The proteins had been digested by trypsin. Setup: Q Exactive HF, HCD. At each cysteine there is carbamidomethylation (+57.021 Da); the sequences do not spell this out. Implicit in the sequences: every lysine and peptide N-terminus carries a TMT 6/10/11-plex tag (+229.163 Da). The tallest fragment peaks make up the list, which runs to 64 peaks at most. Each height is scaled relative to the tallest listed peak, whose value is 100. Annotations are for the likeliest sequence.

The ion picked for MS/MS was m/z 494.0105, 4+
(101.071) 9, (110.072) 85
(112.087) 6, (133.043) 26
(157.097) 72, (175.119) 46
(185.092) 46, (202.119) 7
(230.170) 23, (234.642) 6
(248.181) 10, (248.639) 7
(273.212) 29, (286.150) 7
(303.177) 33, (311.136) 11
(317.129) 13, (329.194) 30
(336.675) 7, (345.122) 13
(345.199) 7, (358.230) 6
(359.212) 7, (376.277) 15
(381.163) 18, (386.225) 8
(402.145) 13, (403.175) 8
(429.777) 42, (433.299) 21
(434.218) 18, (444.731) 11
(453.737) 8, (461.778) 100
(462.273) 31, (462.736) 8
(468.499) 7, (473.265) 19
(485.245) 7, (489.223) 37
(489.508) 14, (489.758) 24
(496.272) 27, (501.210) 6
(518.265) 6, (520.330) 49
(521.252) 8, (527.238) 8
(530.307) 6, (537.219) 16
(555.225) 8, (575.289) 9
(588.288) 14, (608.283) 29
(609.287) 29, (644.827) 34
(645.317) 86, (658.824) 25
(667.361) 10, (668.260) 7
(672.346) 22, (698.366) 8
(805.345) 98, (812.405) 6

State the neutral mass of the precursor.
With 1.00728 as the proton mass, (m/z − 1.00728) × 4 = 1972.013 Da.

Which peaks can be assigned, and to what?
| m/z | ion |
|---|---|
| 376.277 | y1 |
| 433.299 | y2 |
| 520.330 | y3 |
| 329.194 | y4++ |
| 358.230 | b1 |
| 518.265 | b2 |
| 609.287 | b8++ |
| 658.824 | b9++ |
| 485.245 | b10+++ |
| 489.508 | p-H2O++++ |
| 489.758 | p-NH3++++ |
| 101.071 | Q immonium |
| 110.072 | H immonium |
| 112.087 | R-NH3 immonium |
| 133.043 | C(cam) immonium |
| 230.170 | tag ion |

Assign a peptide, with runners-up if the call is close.
#1 QCCGTRPQVHSGK: 0.99

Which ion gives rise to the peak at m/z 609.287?
That peak, m/z 609.287, is b8++: the first 8 residues (QCCGTRPQ), charge 2+.

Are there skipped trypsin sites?
No missed sites.

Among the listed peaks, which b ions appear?
b1, b2, b8, b9 and b10.

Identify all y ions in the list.
y1, y2, y3 and y4.